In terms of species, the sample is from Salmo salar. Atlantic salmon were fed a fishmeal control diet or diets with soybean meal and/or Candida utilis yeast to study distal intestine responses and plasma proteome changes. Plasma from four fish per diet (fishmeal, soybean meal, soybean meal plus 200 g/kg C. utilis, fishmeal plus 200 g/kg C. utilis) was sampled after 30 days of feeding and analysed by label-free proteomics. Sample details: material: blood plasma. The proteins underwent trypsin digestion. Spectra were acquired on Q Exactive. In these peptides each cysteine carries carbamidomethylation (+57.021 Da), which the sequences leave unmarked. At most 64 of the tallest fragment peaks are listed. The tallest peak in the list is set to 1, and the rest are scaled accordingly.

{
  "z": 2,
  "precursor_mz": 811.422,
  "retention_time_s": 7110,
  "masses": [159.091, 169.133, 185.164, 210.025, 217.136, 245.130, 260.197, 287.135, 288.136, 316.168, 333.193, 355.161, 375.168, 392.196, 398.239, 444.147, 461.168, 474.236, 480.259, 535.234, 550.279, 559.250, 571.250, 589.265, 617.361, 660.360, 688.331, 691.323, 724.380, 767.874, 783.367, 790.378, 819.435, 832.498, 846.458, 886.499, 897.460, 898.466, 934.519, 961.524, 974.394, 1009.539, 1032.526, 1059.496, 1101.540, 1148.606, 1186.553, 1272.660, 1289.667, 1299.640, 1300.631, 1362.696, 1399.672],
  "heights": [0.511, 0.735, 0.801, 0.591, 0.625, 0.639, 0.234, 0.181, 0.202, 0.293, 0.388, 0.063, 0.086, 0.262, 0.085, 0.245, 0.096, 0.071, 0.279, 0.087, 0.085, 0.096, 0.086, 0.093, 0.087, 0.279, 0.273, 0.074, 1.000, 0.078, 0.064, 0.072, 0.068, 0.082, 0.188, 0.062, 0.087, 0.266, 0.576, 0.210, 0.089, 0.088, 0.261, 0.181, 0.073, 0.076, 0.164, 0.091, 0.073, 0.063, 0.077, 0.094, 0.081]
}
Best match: KMDVDVPLPFFWK - 90%
PTMs: none
Formula: C80H116N16O18S
Theoretical neutral mass: 1620.8374 Da
Bond coverage: 8 of 12
Protein: Apolipoprotein B-100 (apoba, A0A1S3SQ44)
Residues: 4346-4358
Observed mass: 1620.829 Da
Fragment annotation: 333.19 y2, 480.26 y3, 724.38 y5, 934.52 y7, 1148.61 y9, 1362.70 y11, 375.17 b3, 474.24 b4, 589.27 b5, 688.33 b6, 898.47 b8, 1289.67 b11, 316.17 y2-NH3, 571.25 b5-H2O, 392.20 int PFF, 461.17 int MDVD, 159.09 imm. W